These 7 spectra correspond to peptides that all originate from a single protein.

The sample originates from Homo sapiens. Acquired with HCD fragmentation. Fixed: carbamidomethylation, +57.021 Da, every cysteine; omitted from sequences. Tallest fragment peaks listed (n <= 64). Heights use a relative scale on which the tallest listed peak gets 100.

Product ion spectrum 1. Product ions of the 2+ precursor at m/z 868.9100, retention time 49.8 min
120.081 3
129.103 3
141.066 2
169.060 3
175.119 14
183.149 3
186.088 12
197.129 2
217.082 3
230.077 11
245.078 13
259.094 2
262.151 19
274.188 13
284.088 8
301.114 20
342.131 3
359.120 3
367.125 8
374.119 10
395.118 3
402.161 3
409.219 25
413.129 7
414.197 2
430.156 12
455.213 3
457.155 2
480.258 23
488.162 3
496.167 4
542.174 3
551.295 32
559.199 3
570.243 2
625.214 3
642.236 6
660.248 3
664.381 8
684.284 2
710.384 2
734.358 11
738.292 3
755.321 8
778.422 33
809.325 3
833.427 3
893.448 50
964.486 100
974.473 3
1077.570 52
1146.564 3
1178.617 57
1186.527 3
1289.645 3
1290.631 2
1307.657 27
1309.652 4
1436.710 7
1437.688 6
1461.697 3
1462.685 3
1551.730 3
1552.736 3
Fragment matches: 175.119 y1 +R, 262.151 y2 +S, 409.219 y3 +F, 480.258 y4 +A, 551.295 y5 +A, 664.381 y6 +I, 778.422 y7 +N, 893.448 y8 +D, 964.486 y9 +A, 1077.570 y10 +L, 1178.617 y11 +T, 1307.657 y12 +E, 1436.710 y13 +E, 1551.730 y14 +D, 186.088 b2 +AN, 301.114 b3 +D, 430.156 b4 +E, 559.199 b5 +E, 660.248 b6 +T, 1186.527 b11, 1289.645 y12-H2O, 1290.631 y12-NH3, 169.060 b2-NH3, 284.088 b3-NH3, 413.129 b4-NH3, 542.174 b5-NH3, 642.236 b6-H2O, 755.321 b7-H2O, 402.161 a4, 217.082 internal-DE-CO, 230.077 internal-ND, 245.078 internal-DE, 259.094 internal-EE, 359.120 internal-NDE, 374.119 internal-DEE, 414.197 internal-LADN, 488.162 internal-NDEE, 120.081 immonium F, 1552.736 y14 M+1
Peptide candidates:
  ANDEETLADNIAAFSR: 0.99

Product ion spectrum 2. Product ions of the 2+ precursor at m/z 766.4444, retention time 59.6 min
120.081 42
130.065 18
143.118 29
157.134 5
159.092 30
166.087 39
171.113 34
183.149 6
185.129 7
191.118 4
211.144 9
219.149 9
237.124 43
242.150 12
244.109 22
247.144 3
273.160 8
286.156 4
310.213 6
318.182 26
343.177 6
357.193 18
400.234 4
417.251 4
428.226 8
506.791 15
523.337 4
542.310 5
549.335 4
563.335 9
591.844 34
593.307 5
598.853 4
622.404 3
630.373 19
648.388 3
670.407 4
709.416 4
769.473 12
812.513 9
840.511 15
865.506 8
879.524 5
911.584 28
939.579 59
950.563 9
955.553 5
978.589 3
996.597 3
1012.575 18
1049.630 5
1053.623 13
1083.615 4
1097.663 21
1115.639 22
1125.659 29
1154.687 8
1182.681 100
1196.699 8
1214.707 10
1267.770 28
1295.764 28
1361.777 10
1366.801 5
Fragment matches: 166.087 y1 +F, 237.124 y2 +A, 593.307 y5 +WGL, 1115.639 y10, 1214.707 y11 +V, 1361.777 y12 +F, 171.113 b2 +AV, 318.182 b3 +F, 417.251 b4 +V, 630.373 b6 +GR, 840.511 b8 +PI, 939.579 b9 +V, 1125.659 b10 +W, 563.335 b10++, 1182.681 b11 +G, 591.844 b11++, 1295.764 b12 +L, 648.388 b12++, 1366.801 b13 +A, 709.416 b7-H2O, 143.118 a2, 812.513 a8, 911.584 a9, 1097.663 a10, 1154.687 a11, 1267.770 a12, 157.134 internal-LA-CO, 183.149 internal-PI-CO, 185.129 internal-LA, 211.144 internal-PI, 219.149 internal-VF-CO, 242.150 internal-GLA, 244.109 internal-WG, 247.144 internal-VF, 286.156 internal-VW, 310.213 internal-PIV, 343.177 internal-VWG, 357.193 internal-WGL, 120.081 immonium F, 159.092 immonium W
Peptide candidates:
  AVFVGRPIVWGLAF: 0.99

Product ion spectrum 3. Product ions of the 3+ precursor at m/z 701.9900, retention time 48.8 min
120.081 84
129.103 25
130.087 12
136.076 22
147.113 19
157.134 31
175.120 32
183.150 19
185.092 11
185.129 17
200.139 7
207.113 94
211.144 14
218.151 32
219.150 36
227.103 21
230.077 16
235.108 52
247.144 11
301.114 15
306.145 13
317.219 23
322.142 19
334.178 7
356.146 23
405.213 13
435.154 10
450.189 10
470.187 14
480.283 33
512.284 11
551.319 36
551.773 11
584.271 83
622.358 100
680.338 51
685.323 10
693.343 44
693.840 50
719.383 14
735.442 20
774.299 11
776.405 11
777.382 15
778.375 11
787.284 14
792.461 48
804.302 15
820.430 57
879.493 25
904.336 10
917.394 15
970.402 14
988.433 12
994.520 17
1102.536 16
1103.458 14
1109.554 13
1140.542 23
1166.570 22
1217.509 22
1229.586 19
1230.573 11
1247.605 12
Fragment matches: 147.113 y1 +K, 218.151 y2 +A, 317.219 y3 +V, 480.283 y4 +Y, 551.319 y5 +A, 622.358 y6 +A, 735.442 y7 +L, 792.461 y8 +G, 879.493 y9 +S, 994.520 y10 +D, 1109.554 y11 +D, 1166.570 y12 +G, 235.108 b2 +SF, 322.142 b3 +S, 129.103 y1-H2O, 130.087 y1-NH3, 200.139 y2-H2O, 774.299 b7-NH3, 207.113 a2, 157.134 internal-LA-CO, 185.092 internal-SP, 185.129 internal-LA, 227.103 internal-PE, 306.145 internal-AAY, 334.178 internal-AYV, 356.146 internal-PEE, 405.213 internal-AAYV, 435.154 internal-FGDD, 470.187 internal-PEEN, 120.081 immonium F, 136.076 immonium Y
Peptide candidates:
  SFSPEENFGDDSGLAAYVAK: 0.99

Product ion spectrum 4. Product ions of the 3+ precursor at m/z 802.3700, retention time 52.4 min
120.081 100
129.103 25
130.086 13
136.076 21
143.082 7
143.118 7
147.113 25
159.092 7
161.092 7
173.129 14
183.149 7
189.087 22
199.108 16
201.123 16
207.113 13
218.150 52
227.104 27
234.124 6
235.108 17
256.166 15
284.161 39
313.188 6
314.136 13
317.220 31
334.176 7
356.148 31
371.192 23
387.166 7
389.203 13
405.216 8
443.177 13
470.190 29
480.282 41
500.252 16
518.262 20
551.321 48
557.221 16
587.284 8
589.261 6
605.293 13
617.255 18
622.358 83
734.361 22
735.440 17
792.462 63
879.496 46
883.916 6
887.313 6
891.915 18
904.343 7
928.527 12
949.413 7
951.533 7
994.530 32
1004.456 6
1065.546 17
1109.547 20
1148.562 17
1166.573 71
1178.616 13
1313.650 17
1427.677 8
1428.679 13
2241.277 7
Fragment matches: 147.113 y1 +K, 218.150 y2 +A, 317.220 y3 +V, 480.282 y4 +Y, 551.321 y5 +A, 622.358 y6 +A, 735.440 y7 +L, 792.462 y8 +G, 879.496 y9 +S, 994.530 y10 +D, 1109.547 y11 +D, 1166.573 y12 +G, 1313.650 y13 +F, 1427.677 y14 +N, 891.915 y17++ +PEE, 189.087 b2 +ST, 389.203 b4 +LS, 129.103 y1-H2O, 130.086 y1-NH3, 201.123 y2-NH3, 1148.562 y12-H2O, 284.161 b3-H2O, 371.192 b4-H2O, 518.262 b5-H2O, 605.293 b6-H2O, 161.092 a2, 143.082 internal-AA, 199.108 internal-PE-CO, 207.113 internal-SF-CO, 227.104 internal-PE, 235.108 internal-SF, 256.166 internal-LAA, 313.188 internal-GLAA, 314.136 internal-SPE, 334.176 internal-AYV, 356.148 internal-PEE, 405.216 internal-AAYV, 443.177 internal-SPEE, 470.190 internal-PEEN, 617.255 internal-PEENF, 120.081 immonium F, 136.076 immonium Y, 1428.679 y14 M+1
Peptide candidates:
  STLSFSPEENFGDDSGLAAYVAK: 0.90

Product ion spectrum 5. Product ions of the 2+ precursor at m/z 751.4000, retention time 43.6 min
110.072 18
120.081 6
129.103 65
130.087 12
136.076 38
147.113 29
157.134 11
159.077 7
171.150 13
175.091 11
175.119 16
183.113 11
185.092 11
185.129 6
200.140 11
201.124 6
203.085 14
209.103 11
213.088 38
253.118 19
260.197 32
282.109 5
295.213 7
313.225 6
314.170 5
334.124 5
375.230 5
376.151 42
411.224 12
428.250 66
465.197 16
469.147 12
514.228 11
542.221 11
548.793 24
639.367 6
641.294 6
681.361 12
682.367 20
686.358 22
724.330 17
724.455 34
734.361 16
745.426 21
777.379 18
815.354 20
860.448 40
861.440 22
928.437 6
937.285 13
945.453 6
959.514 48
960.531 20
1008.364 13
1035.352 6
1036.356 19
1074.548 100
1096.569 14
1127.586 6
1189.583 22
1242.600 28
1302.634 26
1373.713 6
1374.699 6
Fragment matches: 147.113 y1 +K, 260.197 y2 +I, 375.230 y3 +D, 777.379 y6 +SWE, 1074.548 y9 +PSI, 1189.583 y10 +D, 1373.713 y12 +AI, 200.140 b2 +KA, 313.225 b3 +I, 428.250 b4 +D, 1127.586 b10, 1242.600 b11 +D, 129.103 y1-H2O, 130.087 y1-NH3, 183.113 b2-NH3, 295.213 b3-H2O, 411.224 b4-NH3
Peptide candidates:
  KAIDPSISWEDIK: 0.99

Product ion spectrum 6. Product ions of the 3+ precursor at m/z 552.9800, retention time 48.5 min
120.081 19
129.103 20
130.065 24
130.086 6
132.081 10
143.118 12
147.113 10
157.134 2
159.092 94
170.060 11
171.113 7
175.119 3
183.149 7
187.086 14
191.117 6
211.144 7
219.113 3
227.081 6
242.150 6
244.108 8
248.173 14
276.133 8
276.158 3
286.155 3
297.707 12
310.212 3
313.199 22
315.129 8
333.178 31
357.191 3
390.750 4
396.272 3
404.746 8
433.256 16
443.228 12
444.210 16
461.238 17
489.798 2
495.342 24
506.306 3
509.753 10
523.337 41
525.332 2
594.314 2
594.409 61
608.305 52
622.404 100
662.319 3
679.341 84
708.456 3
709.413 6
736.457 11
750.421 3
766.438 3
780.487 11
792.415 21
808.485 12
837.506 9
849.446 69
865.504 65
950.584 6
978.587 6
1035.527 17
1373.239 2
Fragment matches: 147.113 y1 +K, 276.158 y2 +E, 333.178 y3 +G, 461.238 y4 +Q, 608.305 y5 +F, 679.341 y6 +A, 849.446 y8 +GL, 1035.527 y9 +W, 313.199 b3 +VGR, 523.337 b5 +PI, 622.404 b6 +V, 808.485 b7 +W, 404.746 b7++, 865.504 b8 +G, 433.256 b8++, 978.587 b9 +L, 489.798 b9++, 130.086 y1-NH3, 443.228 y4-H2O, 444.210 y4-NH3, 662.319 y6-NH3, 509.753 y9-NH3++, 506.306 b5-NH3, 129.103 a2, 495.342 a5, 594.409 a6, 780.487 a7, 837.506 a8, 143.118 internal-GL-CO, 171.113 internal-GL, 183.149 internal-PI-CO, 191.117 internal-AF-CO, 211.144 internal-PI, 219.113 internal-AF, 242.150 internal-GLA, 244.108 internal-WG, 276.133 internal-FQ, 286.155 internal-VW, 310.212 internal-PIV, 315.129 internal-QGE, 357.191 internal-WGL, 120.081 immonium F, 159.092 immonium W
Peptide candidates:
  VGRPIVWGLAFQGEK: 0.99

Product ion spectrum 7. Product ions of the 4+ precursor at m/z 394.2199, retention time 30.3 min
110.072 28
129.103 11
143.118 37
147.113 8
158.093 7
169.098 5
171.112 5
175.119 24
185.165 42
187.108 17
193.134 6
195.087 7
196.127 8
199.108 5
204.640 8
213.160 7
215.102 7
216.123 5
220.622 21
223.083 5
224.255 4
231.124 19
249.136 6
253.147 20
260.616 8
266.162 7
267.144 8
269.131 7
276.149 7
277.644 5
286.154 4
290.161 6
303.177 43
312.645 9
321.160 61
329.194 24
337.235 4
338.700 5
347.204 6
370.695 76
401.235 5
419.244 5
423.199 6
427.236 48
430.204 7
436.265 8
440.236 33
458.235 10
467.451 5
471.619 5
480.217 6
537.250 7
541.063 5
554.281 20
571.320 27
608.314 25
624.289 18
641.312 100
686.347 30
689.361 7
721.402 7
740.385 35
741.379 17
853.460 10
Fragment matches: 175.119 y1 +R, 303.177 y3 +GA, 440.236 y4 +H, 220.622 y4++, 554.281 y5 +N, 277.644 y5++, 641.312 y6 +S, 321.160 y6++, 740.385 y7 +V, 370.695 y7++, 853.460 y8 +L, 427.236 y8++, 266.162 b2 +KH, 436.265 b4 +GL, 276.149 b5++ +N[Deamidated], 608.314 b6 +G, 721.402 b7 +I, 158.093 y1-NH3, 286.154 y3-NH3, 537.250 y5-NH3, 269.131 y5-NH3++, 624.289 y6-NH3, 312.645 y6-NH3++, 249.136 b2-NH3, 419.244 b4-NH3, 267.144 b5-H2O++, 143.118 internal-GL-CO, 169.098 internal-VS-H2O, 171.112 internal-GL, 185.165 internal-LV-CO, 187.108 internal-VS, 195.087 internal-HG, 213.160 internal-LV, 423.199 internal-HGLN[Deamidated], 110.072 immonium H
Peptide candidates:
  KHGLN[Deamidated]GILVSNHGAR: 0.99

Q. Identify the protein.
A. 2-Hydroxyacid oxidase 1 (HAO1, Q9UJM8).

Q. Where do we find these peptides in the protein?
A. ANDEETLADNIAAFSR (31-46), STLSFSPEENFGDDSGLAAYVAK (189-211), SFSPEENFGDDSGLAAYVAK (192-211), KAIDPSISWEDIK (211-223), KHGLNGILVSNHGAR (249-263), AVFVGRPIVWGLAF (310-323), VGRPIVWGLAFQGEK (313-327).

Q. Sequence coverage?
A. 23% of the sequence (84 out of 370 residues).